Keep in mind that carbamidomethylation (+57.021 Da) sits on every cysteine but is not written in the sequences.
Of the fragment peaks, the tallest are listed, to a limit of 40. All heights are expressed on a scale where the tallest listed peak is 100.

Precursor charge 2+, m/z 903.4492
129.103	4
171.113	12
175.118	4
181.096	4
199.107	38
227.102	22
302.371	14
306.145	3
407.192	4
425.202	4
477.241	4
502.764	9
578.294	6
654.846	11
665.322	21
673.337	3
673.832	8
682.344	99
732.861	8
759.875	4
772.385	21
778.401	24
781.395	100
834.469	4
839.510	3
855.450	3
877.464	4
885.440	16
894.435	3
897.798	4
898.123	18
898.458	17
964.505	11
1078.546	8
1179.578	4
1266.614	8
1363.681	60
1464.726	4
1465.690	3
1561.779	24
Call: (+42.01)-TTPTPSTNSVLSTSTNR (99%)
Formula: C73H124N22O31
Calculated mass: 1804.8803 Da
Precursor mass error: +2.0 ppm
Protein's organism: Homo sapiens
Fragment ions: internal TP-CO = 171.113; y1 = 175.118; internal TP-H2O = 181.096; internal TP = 199.107; b2-H2O = 227.102; b4-H2O = 425.202; y4 = 477.241; y5 = 578.294; y6 = 665.322; y13-H2O++ = 673.337; y13-NH3++ = 673.832; y13++ = 682.344; y14++ = 732.861; y15-H2O++ = 772.385; y7 = 778.401; y15++ = 781.395; y8 = 877.464; prec-H2O++ = 894.435; y9 = 964.505; y10 = 1078.546; y11 = 1179.578; y12 = 1266.614; y13 = 1363.681; y14 = 1464.726; y15 = 1561.779

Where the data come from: Material from Homo sapiens was analysed. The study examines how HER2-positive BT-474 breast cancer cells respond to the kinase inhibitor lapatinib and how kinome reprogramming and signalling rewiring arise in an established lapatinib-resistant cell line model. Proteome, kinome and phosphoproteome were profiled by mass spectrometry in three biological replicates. Digested with trypsin. Fragmentation by HCD.